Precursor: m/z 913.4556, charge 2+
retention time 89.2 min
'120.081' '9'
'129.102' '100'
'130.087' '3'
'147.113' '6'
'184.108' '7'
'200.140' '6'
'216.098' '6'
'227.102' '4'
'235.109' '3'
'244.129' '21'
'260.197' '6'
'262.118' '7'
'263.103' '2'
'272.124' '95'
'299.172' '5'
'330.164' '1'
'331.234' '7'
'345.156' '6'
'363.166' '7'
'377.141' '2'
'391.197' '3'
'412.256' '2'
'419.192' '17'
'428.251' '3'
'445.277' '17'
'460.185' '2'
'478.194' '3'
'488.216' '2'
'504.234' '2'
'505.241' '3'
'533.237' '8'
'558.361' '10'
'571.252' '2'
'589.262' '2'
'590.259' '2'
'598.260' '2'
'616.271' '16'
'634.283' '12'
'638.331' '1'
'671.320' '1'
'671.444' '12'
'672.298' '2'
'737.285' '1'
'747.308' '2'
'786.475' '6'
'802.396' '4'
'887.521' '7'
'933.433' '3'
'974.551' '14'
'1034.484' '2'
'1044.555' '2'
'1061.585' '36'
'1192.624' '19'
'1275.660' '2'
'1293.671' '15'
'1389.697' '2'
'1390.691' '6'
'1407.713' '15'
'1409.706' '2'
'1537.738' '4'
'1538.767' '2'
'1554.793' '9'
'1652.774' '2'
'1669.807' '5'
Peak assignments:
| m/z | ion |
|---|---|
| 147.11 | y1 +K |
| 260.20 | y2 +L |
| 331.23 | y3 +A |
| 445.28 | y4 +N |
| 558.36 | y5 +L |
| 671.44 | y6 +L |
| 786.48 | y7 +D |
| 887.52 | y8 +T |
| 974.55 | y9 +S |
| 1061.59 | y10 +S |
| 1192.62 | y11 +M |
| 1293.67 | y12 +T |
| 1407.71 | y13 +N |
| 1554.79 | y14 +F |
| 1669.81 | y15 +D |
| 272.12 | b2 +(+43.01)-LD |
| 419.19 | b3 +F |
| 533.24 | b4 +N |
| 634.28 | b5 +T |
| 130.09 | y1-NH3 |
| 428.25 | y4-NH3 |
| 1044.56 | y10-NH3 |
| 1275.66 | y12-H2O |
| 638.33 | y12-H2O^2+ |
| 1389.70 | y13-H2O |
| 1390.69 | y13-NH3 |
| 1652.77 | y15-NH3 |
| 616.27 | b5-H2O |
| 747.31 | b6-H2O |
| 129.10 | a1 |
| 244.13 | a2 |
| 391.20 | a3 |
| 505.24 | a4 |
| 216.10 | int(NT) |
| 235.11 | int(DF-CO) |
| 262.12 | int(FN) |
| 263.10 | int(DF) |
| 299.17 | int(LNA) |
| 330.16 | int(TDL) |
| 345.16 | int(FNT-H2O) |
| 363.17 | int(FNT) |
| 412.26 | int(LLNA) |
| 478.19 | int(DFNT) |
| 120.08 | immonium F |
Hits:
- (+43.01)-LDFNTMSSTDLLNALK: secure
Modifications: carbamylation on the N-terminus
Intensity explained: 91%
Protein match: UDP-glucuronosyltransferase 2B11 (UGT2B11, O75310)
Order taken from the database: none

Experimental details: The material is from Homo sapiens. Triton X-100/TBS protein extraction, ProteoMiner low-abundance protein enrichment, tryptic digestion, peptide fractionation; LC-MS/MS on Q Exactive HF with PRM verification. The sample: material: liver tissue; method: LC-MS/MS, Q Exactive HF. The digestion used trypsin. Fragmented using HCD.